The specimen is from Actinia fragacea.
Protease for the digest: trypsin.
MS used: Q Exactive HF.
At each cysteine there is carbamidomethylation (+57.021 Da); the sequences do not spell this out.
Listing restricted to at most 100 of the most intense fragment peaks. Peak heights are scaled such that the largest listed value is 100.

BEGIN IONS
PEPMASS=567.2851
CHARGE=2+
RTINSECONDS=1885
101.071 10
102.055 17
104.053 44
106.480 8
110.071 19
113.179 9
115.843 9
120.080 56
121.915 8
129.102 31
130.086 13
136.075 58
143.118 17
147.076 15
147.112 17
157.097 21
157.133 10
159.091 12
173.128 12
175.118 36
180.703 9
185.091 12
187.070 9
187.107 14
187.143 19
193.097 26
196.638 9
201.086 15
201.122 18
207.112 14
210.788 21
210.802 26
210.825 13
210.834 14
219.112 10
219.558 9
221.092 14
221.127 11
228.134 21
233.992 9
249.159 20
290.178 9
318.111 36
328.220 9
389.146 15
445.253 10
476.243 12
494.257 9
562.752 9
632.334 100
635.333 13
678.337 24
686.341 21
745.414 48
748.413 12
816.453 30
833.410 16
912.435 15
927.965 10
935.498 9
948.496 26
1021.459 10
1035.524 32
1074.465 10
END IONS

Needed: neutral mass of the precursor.
From (m/z − 1.00728) × 2 we get 1132.556 Da.

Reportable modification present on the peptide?
No modification to report.

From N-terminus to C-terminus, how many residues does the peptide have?
The peptide has 11 residues.

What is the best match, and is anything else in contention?
ADMAIGVETAR
Conf.: very high, 99%

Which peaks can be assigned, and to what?
632.334 -> y6+, 745.414 -> y7+, 104.053 -> immonium M, 175.118 -> y1+, 318.111 -> b3+, 816.453 -> y8+, 102.055 -> immonium E, 389.146 -> b4+, 476.243 -> y4+, 187.070 -> b2+

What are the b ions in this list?
b2, b3 and b4.